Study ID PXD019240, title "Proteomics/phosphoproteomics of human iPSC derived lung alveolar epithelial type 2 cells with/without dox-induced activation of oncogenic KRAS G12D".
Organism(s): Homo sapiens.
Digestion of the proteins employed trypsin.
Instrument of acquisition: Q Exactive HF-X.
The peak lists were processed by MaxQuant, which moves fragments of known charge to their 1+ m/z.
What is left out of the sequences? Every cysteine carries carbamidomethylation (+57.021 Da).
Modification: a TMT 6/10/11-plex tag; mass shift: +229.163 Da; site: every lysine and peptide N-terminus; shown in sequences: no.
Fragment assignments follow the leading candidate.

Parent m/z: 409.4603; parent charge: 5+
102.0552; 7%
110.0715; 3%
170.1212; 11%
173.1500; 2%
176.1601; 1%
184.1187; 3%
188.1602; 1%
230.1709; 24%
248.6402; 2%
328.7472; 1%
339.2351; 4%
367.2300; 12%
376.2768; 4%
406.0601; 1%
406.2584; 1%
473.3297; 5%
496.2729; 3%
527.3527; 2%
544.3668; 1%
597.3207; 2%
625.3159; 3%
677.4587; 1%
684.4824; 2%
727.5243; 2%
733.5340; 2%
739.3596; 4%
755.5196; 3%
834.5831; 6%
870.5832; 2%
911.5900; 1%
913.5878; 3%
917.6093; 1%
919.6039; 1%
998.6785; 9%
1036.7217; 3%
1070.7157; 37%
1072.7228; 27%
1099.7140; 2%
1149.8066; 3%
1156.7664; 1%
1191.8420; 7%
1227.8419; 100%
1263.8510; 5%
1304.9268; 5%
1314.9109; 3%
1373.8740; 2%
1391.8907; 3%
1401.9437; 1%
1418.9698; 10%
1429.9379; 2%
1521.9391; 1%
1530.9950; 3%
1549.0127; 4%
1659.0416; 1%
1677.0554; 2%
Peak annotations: immonium E at 102.0552, immonium H at 110.0715, b(1) 2+ at 184.1187, intact tag at 230.1709, b(2) 2+ at 248.6402, a(1) at 339.2351, b(1) at 367.2300, y(1) at 376.2768, precursor-NH3 5+ at 406.0601, precursor-NH3 5+ iso1 at 406.2584, b(2) at 496.2729, a(3) at 597.3207, b(3) at 625.3159, y(2) at 733.5340, b(4) at 739.3596, y(3) at 834.5831, y(4) at 1191.8420, y(5) at 1304.9268, y(6)-NH3 at 1401.9437, y(6) at 1418.9698, y(7)-NH3 at 1530.9950, y(8)-H2O at 1659.0416, y(8) at 1677.0554
Assignment: HEENLKTKK
Assignment confidence: 99%
Molecular formula: C80[13C]16H163N19[15N]4O24
Error: -0.4 ppm
Explained intensity: 31%
Taxon: Homo sapiens
Measured neutral mass: 2042.265 Da